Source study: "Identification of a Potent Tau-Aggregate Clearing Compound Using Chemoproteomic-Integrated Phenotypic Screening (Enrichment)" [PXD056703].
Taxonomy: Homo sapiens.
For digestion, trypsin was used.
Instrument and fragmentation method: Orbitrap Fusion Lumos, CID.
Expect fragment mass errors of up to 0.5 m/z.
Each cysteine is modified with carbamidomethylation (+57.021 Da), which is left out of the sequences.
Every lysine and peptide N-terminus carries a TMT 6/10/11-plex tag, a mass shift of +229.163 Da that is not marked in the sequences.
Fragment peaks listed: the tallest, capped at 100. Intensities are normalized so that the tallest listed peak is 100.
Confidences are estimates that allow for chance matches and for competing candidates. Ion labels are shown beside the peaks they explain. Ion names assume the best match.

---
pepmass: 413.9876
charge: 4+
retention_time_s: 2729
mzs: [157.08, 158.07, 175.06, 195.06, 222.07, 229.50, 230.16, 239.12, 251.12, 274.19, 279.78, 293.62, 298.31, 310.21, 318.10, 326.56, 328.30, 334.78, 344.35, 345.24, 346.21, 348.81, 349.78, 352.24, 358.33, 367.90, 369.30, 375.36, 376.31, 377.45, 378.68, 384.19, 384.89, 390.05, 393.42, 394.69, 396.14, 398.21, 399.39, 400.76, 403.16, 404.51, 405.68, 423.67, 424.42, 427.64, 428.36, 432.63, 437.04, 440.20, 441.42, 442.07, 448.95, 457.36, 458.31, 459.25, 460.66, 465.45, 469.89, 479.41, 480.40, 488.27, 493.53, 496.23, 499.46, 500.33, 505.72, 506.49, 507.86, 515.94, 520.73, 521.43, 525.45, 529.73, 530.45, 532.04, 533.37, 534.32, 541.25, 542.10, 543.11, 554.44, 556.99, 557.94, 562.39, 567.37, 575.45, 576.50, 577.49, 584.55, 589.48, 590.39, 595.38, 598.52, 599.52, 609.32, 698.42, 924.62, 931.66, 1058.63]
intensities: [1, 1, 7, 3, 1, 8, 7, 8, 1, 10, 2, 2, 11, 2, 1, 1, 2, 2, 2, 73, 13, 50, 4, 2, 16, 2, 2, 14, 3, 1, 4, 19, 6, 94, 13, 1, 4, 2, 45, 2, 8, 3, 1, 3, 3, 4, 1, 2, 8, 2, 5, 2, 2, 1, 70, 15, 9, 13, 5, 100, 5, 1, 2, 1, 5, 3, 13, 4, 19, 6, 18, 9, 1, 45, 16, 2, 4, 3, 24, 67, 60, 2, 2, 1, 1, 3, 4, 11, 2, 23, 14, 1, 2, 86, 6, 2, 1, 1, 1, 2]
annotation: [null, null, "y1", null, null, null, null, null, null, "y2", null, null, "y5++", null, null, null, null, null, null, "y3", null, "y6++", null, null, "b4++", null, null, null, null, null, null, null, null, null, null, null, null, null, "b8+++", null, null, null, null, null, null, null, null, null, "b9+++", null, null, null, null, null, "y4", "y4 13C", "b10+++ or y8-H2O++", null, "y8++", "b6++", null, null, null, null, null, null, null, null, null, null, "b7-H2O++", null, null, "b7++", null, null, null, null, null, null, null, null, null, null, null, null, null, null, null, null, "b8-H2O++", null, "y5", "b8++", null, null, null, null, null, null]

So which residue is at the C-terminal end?
Arginine, written R.

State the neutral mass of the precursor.
Using (m/z − 1.00728) × 4, the mass is 1651.921 Da.

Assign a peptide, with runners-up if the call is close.
AREEIETHIAVR, high

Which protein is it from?
RNA-binding protein MEX3A (MEX3A, A1L020), residues 280 to 291.